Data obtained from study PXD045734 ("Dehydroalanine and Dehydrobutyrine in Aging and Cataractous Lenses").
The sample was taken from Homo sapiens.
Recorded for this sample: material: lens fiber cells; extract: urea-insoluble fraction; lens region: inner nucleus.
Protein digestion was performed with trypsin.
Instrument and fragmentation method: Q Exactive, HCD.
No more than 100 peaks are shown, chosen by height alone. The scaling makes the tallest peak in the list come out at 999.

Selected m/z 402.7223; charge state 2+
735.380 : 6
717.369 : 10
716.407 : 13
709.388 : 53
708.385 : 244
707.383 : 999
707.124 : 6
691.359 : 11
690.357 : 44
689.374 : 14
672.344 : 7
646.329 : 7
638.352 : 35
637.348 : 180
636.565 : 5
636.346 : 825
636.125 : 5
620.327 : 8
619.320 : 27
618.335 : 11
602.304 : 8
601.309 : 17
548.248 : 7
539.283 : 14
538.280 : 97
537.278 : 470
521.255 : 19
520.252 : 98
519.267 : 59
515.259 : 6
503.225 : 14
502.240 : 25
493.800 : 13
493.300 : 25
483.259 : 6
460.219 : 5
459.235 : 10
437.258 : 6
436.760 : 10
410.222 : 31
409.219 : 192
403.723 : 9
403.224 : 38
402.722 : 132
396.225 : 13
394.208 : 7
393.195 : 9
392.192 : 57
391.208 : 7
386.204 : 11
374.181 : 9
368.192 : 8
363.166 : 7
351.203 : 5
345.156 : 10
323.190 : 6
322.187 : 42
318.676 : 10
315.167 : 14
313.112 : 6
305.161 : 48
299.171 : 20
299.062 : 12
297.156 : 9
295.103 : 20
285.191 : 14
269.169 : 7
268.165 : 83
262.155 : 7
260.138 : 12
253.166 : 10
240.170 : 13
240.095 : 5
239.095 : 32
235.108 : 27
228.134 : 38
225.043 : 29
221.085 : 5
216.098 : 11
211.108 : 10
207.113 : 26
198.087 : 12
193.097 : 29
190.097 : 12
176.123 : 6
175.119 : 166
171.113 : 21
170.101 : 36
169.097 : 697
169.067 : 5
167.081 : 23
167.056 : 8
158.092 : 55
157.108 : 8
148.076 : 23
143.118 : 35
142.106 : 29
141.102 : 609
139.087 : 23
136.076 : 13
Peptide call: PAVQSFR
Conf.: 99%
Modified residues: none | Molecular formula: C36H57N11O10 | Explained intensity: 92% | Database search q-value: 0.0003 | From protein: Gamma-crystallin S (CRYGS, P22914) | Organism: Homo sapiens | Residues the ladder does not order: none
Peak identities:
m/z 141.102: a2
m/z 142.106: a2 13C
m/z 143.118: AV-CO internal
m/z 157.108: y1-H2O
m/z 158.092: y1-NH3
m/z 169.097: b2
m/z 170.101: b2 13C
m/z 171.113: AV internal
m/z 175.119: y1
m/z 176.123: y1 13C
m/z 198.087: QS-H2O internal
m/z 207.113: SF-CO internal
m/z 216.098: QS internal
m/z 228.134: VQ internal
m/z 235.108: SF internal
m/z 240.170: a3
m/z 260.138: y4-H2O²⁺
m/z 268.165: b3
m/z 269.169: b3 13C
m/z 297.156: VQS-H2O internal
m/z 299.171: AVQ internal
m/z 305.161: y2-NH3
m/z 315.167: VQS internal
m/z 318.676: y5²⁺
m/z 322.187: y2
m/z 323.190: y2 13C
m/z 345.156: QSF-H2O internal
m/z 363.166: QSF internal
m/z 386.204: AVQS internal
m/z 391.208: y3-H2O
m/z 392.192: y3-NH3
m/z 393.195: y3-NH3 13C
m/z 394.208: p-NH3²⁺
m/z 396.225: b4
m/z 402.722: p²⁺
m/z 403.224: p²⁺ 13C
m/z 403.723: p²⁺ 13C2
m/z 409.219: y3
m/z 410.222: y3 13C
m/z 483.259: b5
m/z 519.267: y4-H2O
m/z 520.252: y4-NH3
m/z 521.255: y4-NH3 13C
m/z 537.278: y4
m/z 538.280: y4 13C
m/z 539.283: y4 13C2
m/z 618.335: y5-H2O
m/z 619.320: y5-NH3
m/z 620.327: y5-NH3 13C
m/z 636.346: y5
m/z 637.348: y5 13C
m/z 638.352: y5 13C2
m/z 689.374: y6-H2O
m/z 690.357: y6-NH3
m/z 691.359: y6-NH3 13C
m/z 707.383: y6
m/z 708.385: y6 13C
m/z 709.388: y6 13C2